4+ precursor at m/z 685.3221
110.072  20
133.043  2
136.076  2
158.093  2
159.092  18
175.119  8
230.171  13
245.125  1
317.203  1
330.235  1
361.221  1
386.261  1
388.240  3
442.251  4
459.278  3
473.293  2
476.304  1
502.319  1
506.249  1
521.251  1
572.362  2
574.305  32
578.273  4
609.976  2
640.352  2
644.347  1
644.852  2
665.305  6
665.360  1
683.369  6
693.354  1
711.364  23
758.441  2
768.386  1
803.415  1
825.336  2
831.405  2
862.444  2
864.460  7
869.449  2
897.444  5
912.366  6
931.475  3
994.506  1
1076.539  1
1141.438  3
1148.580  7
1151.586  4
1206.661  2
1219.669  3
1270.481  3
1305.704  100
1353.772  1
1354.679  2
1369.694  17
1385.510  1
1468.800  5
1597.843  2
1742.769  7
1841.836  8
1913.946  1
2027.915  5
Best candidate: [TMT6plex]-SAADHWVK[TMT6plex]DEGGDSC[Carbamidomethyl]SGC[Carbamidomethyl]SVR
Probability correct: 99%
Mods: a TMT 6/10/11-plex tag on the N-terminus, a TMT 6/10/11-plex tag on K8, carbamidomethylation on C15 and carbamidomethylation on C18
Intensity explained: 54%
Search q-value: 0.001
Protein's organism: Homo sapiens
Assignments: 574.31 b4, 711.36 b5, 110.07 H immonium, 159.09 W immonium, 230.17 whole tag, 1841.84 y15, 175.12 y1, 1742.77 y14, 683.37 a5, 665.31 y6, 912.37 y8, 1468.80 b9, 2027.92 y16, 897.44 b6, 578.27 y5, 1141.44 y11, 1270.48 y12, 388.24 b2, 459.28 b3, 825.34 y7, 572.36 int(VK[TMT6plex]D), 133.04 C(cam) immonium, 869.45 a6, 1597.84 b10, 158.09 y1-NH3, 758.44 int(WVK[TMT6plex]D), 473.29 int(K[TMT6plex]D), 1353.77 b8, 693.35 b5-H2O, 361.22 y3, 1913.95 b14, 1385.51 y13, 521.25 y4, 317.20 b1

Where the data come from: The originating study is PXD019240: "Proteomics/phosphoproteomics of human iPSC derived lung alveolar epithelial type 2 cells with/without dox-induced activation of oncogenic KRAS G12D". organism=Homo sapiens. Recorded for this sample: strain: iPSC line with NKX2-1 GFP and SFTPC tdTomato reporters; material: iPSC-derived alveolar epithelial type 2 cells; genotype: doxycycline-inducible KRAS G12D in AAVS1; extract: whole proteome; tmt mix: doxycycline vs vehicle. enzyme=trypsin. The measurements were made on Q Exactive HF-X. Multiply charged fragments may be listed at their singly charged m/z, since the data were charge-deconvoluted.